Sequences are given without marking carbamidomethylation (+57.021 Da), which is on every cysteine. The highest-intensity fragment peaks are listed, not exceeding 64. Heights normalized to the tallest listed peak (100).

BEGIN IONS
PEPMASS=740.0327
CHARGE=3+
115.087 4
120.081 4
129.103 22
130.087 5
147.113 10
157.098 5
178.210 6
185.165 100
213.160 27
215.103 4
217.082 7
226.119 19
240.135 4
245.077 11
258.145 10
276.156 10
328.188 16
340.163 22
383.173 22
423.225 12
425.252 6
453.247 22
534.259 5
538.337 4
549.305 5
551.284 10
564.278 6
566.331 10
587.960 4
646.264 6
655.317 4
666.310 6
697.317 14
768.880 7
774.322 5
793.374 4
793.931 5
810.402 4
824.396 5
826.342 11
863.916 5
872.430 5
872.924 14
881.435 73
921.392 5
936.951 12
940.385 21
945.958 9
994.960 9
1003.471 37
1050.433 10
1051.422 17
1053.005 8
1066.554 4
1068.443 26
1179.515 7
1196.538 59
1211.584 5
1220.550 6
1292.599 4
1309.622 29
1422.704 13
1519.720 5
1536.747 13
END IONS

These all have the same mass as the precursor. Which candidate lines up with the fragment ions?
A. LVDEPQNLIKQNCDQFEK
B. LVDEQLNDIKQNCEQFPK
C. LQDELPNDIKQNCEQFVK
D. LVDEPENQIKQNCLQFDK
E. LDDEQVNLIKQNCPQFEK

A, i.e. LVDEPQNLIKQNCDQFEK.

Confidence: near certain, 99%
Assigned peaks: 147.113 -> y1, 276.156 -> y2, 423.225 -> y3, 551.284 -> y4, 666.310 -> y5, 826.342 -> y6, 940.385 -> y7, 1068.443 -> y8, 1196.538 -> y9, 1309.622 -> y10, 655.317 -> y10++, 1422.704 -> y11, 1536.747 -> y12, 768.880 -> y12++, 881.435 -> y14++, 945.958 -> y15++, 1003.471 -> y16++, 1053.005 -> y17++, 213.160 -> b2, 328.188 -> b3, 129.103 -> y1-H2O, 130.087 -> y1-NH3, 258.145 -> y2-H2O, 534.259 -> y4-NH3, 1050.433 -> y8-H2O, 1051.422 -> y8-NH3, 1179.515 -> y9-NH3, 1292.599 -> y10-NH3, 1519.720 -> y12-NH3, 824.396 -> y13-NH3++, 872.430 -> y14-H2O++, 872.924 -> y14-NH3++, 936.951 -> y15-H2O++, 994.960 -> y16-NH3++, 185.165 -> a2, 215.103 -> internal-VD, 217.082 -> internal-DE-CO, 226.119 -> internal-PQ, 245.077 -> internal-DE, 340.163 -> internal-PQN, 453.247 -> internal-PQNL, 566.331 -> internal-PQNLI, 120.081 -> imm(F)